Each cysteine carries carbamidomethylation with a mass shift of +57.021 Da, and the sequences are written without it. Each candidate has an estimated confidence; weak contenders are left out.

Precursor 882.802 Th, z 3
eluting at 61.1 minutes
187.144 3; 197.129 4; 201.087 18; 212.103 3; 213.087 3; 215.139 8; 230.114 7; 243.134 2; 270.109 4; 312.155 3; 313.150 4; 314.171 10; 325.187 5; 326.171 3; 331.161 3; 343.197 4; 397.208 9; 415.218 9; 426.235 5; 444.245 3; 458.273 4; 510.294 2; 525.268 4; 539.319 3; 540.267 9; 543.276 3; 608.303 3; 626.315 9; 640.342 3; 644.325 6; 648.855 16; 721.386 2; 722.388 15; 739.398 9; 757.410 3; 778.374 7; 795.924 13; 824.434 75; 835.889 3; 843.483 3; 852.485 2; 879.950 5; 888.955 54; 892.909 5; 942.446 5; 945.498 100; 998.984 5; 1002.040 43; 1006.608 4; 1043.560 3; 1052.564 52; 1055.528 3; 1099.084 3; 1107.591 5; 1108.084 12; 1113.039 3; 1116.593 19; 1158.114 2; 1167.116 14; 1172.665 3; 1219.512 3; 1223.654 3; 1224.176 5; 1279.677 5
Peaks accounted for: {"187.144": "int. LT-CO", "197.129": "int. PV", "201.087": "b2+", "212.103": "int. TQ-H2O", "215.139": "int. LT", "230.114": "int. TQ", "243.134": "int. EL", "313.150": "int. TQT-H2O", "314.171": "b3+", "325.187": "int. PQV", "331.161": "int. TQT", "343.197": "int. LTQ", "397.208": "b4-H2O+", "415.218": "b4+", "444.245": "int. LTQT", "458.273": "y4+", "525.268": "b5-H2O+", "543.276": "b5+", "626.315": "b6-H2O+", "640.342": "y12-NH3++", "644.325": "b6+", "648.855": "y12++", "722.388": "y13++", "739.398": "b7-H2O+", "757.410": "b7+", "795.924": "y14++", "824.434": "y15++", "843.483": "y8+", "852.485": "b8-H2O+", "879.950": "y16-H2O++", "888.955": "y16++", "945.498": "y17++", "1002.040": "y18++", "1043.560": "y19-H2O++", "1052.564": "y19++", "1107.591": "y20-H2O++", "1108.084": "y20-NH3++", "1116.593": "y20++", "1158.114": "y21-H2O++", "1167.116": "y21++", "1223.654": "y22++", "1279.677": "y12-NH3+"}
Proposed peptide: AELTQTILEGFFPQVEASARPVSR (prob. 99%)
Mods: none | Calculated monoisotopic mass: 2645.3813 Da | Bonds covered: 13 of 23 | Taxon: Cupriavidus necator | Precursor neutral mass: 2645.384 Da

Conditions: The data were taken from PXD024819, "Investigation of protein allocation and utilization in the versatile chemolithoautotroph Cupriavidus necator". The sample is from Cupriavidus necator H16. The sample: strain: H16 (DSM 428); genome: GCA_000009285.2; material: whole cells; setting: chemostat steady state; medium: minimal medium, ammonium limitation (fructose carbon source); dilution rate: 0.25 per hour. The proteins underwent trypsin digestion. For these measurements the instrument was Q Exactive HF and fragmentation was done by HCD.